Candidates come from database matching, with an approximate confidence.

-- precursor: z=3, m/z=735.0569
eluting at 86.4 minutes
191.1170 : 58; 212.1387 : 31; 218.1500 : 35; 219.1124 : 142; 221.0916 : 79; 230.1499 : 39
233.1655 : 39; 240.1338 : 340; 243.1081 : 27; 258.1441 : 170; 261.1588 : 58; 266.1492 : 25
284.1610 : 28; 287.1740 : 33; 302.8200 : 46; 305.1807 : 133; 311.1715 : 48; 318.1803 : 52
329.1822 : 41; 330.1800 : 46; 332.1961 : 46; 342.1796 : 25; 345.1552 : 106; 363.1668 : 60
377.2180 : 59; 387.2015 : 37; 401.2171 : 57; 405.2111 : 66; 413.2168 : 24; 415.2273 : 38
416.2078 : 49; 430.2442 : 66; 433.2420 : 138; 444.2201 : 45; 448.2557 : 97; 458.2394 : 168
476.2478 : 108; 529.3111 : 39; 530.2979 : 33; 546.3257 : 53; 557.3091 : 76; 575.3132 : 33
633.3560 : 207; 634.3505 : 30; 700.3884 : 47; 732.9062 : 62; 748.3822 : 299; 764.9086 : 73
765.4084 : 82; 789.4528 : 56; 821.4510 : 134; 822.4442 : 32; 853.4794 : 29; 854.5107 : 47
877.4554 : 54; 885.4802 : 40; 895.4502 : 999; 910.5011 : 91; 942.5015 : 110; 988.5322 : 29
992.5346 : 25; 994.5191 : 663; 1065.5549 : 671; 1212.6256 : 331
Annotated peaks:
mz,ion
854.5107,y8
700.3884,y12++
764.9086,y13++
821.4510,y14++
885.4802,y15++
942.5015,y16++
221.0916,b2
732.9062,y13-CH4SO++
789.4528,y14-CH4SO++
853.4794,y15-CH4SO++
910.5011,y16-CH4SO++
765.4084,y13++ isotope
ID: YGVNQLEEM[Oxidation]LRPLVEAGLR - 90%
Modifications: oxidation on M9
Monoisotopic mass: 2202.1467 Da
Precursor mass error: +1.0 ppm
Explained intensity: 12%
Bond coverage: 7 of 18
Organism: Mus musculus
Further peaks fit a co-eluting peptide: GSIFAVFDSIQSAK, charge 2, m/z 735.39; its peaks: y2 218.1500, b3 258.1441, y3 305.1807, b4 405.2111, y4 433.2420, b5 476.2478, y5 546.3257, b6 575.3132, y6 633.3560, y7 748.3822, y8 895.4502, y9 994.5191, y10 1065.5549, y11 1212.6256

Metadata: The sample material stems from Mus musculus. Sample conditions: strain: C57BL/6; material: jejunum enterocytes. Proteolysis was carried out with trypsin. MS/MS fragmentation: HCD.